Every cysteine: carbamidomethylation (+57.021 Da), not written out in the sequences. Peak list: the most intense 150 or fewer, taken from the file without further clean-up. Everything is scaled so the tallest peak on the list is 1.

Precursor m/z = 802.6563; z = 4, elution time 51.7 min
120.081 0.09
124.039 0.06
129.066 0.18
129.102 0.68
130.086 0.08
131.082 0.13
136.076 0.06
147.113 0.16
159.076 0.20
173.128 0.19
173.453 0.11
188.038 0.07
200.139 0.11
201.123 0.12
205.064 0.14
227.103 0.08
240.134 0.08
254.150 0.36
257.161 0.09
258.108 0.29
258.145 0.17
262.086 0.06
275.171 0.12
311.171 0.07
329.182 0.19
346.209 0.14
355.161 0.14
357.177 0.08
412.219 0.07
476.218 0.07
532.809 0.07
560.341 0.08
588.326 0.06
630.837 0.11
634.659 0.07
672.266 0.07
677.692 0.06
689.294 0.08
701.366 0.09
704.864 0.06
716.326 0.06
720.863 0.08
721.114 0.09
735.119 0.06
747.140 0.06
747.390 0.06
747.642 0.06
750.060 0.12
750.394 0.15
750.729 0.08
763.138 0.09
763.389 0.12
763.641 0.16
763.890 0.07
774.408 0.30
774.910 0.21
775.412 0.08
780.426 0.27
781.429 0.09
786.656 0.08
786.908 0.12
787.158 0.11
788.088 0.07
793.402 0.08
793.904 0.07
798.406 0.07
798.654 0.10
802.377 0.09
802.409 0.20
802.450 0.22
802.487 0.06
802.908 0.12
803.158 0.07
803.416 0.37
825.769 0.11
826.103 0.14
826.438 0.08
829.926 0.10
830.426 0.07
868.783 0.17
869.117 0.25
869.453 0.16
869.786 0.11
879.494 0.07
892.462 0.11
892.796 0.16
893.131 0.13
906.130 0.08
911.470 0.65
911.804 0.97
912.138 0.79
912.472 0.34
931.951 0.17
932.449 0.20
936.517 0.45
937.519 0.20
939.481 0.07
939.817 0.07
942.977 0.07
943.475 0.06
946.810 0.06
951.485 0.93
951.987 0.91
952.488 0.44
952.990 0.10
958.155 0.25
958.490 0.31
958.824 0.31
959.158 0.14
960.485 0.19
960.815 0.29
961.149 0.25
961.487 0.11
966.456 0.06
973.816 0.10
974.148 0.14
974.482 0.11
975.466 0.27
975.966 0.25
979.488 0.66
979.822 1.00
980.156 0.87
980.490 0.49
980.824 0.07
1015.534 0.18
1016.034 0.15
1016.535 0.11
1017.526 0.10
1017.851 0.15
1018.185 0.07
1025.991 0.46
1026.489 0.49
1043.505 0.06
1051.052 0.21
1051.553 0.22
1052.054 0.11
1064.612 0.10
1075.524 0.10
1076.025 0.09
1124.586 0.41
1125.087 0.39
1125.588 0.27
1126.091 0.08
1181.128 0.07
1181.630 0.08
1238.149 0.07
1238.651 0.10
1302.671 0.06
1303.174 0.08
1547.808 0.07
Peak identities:
  147.113 y1
  275.171 y2
  346.209 y3
  560.341 y5
  780.426 y7
  879.494 y8
  936.517 y9
  1064.612 y10
  532.809 y10++
  1547.808 y14
  774.408 y14++
  951.485 y17++
  634.659 y17+++
  1015.534 y18++
  1051.052 y19++
  1124.586 y20++
  750.060 y20+++
  1181.128 y21++
  1238.149 y22++
  825.769 y22+++
  1302.671 y23++
  868.783 y23+++
  892.462 y24+++
  911.470 y25+++
  960.485 y26+++
  979.488 y27+++
  763.138 y28++++
  159.076 b2
  329.182 b4
  476.218 b5
  129.102 y1-H2O
  130.086 y1-NH3
  257.161 y2-H2O
  258.145 y2-NH3
  588.326 y11-NH3++
  829.926 y15-NH3++
  942.977 y17-NH3++
  254.150 b3-H2O
  311.171 b4-H2O
  412.219 b5-CH4SO
  131.082 a2
  786.656 precursor-CH4SO++++
  798.406 precursor-NH3++++
  173.128 int(SL-CO)
  200.139 int(AK)
  201.123 int(SL)
  205.064 int(GM[Oxidation])
  227.103 int(PE)
  262.086 int(GM[Oxidation]G)
  355.161 int(PEQ)
  120.081 F immonium
  136.076 Y immonium
  750.394 y20+++ iso1
  750.729 y20+++ iso2
  763.389 y28++++ iso1
  763.641 y28++++ iso2
  763.890 y28++++ iso3
  774.910 y14++ iso1
  775.412 y14++ iso2
  781.429 y7 iso1
  786.908 precursor-CH4SO++++ iso1
  787.158 precursor-CH4SO++++ iso2
  798.654 precursor-NH3++++ iso1
  826.103 y22+++ iso1
  826.438 y22+++ iso2
  830.426 y15-NH3++ iso1
  869.117 y23+++ iso1
  869.453 y23+++ iso2
  869.786 y23+++ iso3
  892.796 y24+++ iso1
  893.131 y24+++ iso2
  911.804 y25+++ iso1
  912.138 y25+++ iso2
  912.472 y25+++ iso3
  937.519 y9 iso1
  943.475 y17-NH3++ iso1
  951.987 y17++ iso1
  952.488 y17++ iso2
  952.990 y17++ iso3
  960.815 y26+++ iso1
  961.149 y26+++ iso2
  961.487 y26+++ iso3
  979.822 y27+++ iso1
  980.156 y27+++ iso2
  980.490 y27+++ iso3
  1016.034 y18++ iso1
  1016.535 y18++ iso2
  1051.553 y19++ iso1
  1052.054 y19++ iso2
  1125.087 y20++ iso1
  1125.588 y20++ iso2
  1126.091 y20++ iso3
  1181.630 y21++ iso1
  1238.651 y22++ iso1
  1303.174 y23++ iso1
Top hit: ASLGM[Oxidation]GAENIFAKPEQPEEQKGVGYTLAQK [99%]
Mods: oxidation on M5 | Molecular formula: C140H223N37O47S | Intensity explained: 73% | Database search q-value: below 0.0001 | Protein: Aconitate hydratase B (acnB, A0AA86AM91) | Location: 349-378 | Measured neutral mass: 3206.596 Da
Likely also present: GAEVTSGANTNAYKVEVGYDFSK [z=3] - b2 129.066, b3 258.108, b4 357.177, y6 716.326, y9 1043.505

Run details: The study's record names Sulfurospirillum multivorans and Sulfurospirillum cavolei NBRC 109482. Experimental condition: material: cells; extract: crude extract, short SDS gel cleanup. The sample was digested using trypsin. Precursors were fragmented using HCD; instrument: Orbitrap Fusion.